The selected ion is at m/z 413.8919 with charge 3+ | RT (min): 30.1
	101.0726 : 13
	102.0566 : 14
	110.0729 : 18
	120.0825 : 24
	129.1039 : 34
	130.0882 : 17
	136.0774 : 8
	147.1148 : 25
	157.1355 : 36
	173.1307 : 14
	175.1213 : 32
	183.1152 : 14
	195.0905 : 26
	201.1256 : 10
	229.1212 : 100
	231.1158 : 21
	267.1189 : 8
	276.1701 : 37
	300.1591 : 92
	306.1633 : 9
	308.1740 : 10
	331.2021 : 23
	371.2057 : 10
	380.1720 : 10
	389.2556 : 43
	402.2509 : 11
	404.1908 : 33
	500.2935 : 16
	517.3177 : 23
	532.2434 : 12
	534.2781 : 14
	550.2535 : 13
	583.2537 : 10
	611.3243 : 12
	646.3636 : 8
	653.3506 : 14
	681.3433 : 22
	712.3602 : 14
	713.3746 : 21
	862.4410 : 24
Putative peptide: NQHLTEQLTR
Match probability: 99%
Modifications: none; Share of listed intensity explained: 24%; Measured neutral mass: 1238.654 Da; Order not fixed by the main ion series: N1-H3, L4-T5
Fragment assignments: 175.1213 is y1; 276.1701 is y2; 389.2556 is y3; 517.3177 is y4; 646.3636 is y5; 380.1720 is b3; 500.2935 is y4-NH3; 101.0726 is immonium Q; 102.0566 is immonium E; 110.0729 is immonium H

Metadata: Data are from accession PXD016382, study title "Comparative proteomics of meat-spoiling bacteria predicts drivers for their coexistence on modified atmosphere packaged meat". Enzymatic digestion was performed using trypsin. Instrument and fragmentation method: Q Exactive HF-X, HCD.